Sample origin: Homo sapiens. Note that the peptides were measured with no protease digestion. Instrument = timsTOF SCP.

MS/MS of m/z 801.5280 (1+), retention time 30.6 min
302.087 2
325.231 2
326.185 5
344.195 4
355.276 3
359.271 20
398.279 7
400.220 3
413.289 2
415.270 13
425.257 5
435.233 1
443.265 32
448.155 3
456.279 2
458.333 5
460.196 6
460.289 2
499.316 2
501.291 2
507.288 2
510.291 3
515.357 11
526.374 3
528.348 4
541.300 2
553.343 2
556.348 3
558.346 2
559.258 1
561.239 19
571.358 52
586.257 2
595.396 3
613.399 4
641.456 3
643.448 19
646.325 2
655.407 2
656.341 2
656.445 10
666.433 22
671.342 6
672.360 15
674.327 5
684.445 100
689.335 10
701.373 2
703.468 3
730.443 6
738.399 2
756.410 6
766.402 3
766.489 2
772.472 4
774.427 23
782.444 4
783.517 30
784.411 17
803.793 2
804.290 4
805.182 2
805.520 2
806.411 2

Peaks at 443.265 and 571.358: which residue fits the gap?
The observed gap, 128.093, agrees with the residue mass of lysine (K), 128.095.

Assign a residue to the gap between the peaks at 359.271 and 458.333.
The residue matching the gap of 99.062 is valine (V), residue mass 99.068.

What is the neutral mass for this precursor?
In daltons, 800.521, from (m/z − 1.00728) × 1.

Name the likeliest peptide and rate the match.
ASKGVKLV
Match probability: 99%

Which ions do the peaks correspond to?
{"684.445": "b7", "571.358": "b6", "443.265": "b5", "783.517": "prec-18", "666.433": "b7-18", "359.271": "y3", "643.448": "y6", "415.270": "a5", "515.357": "y5", "656.445": "a7", "398.279": "int(GVKL)", "326.185": "b4-18", "425.257": "b5-18", "458.333": "y4", "344.195": "b4", "553.343": "b6-18", "413.289": "int(KGVK)"}

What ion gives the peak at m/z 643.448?
m/z 643.448 is due to y6, that is, the last 6 residues (KGVKLV), charge 1+.

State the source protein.
Alpha-actinin-1 (ACTN1, P12814), residues 101 to 108; it is shared, with other genes numbering 3.

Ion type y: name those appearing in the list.
y3, y4, y5 and y6.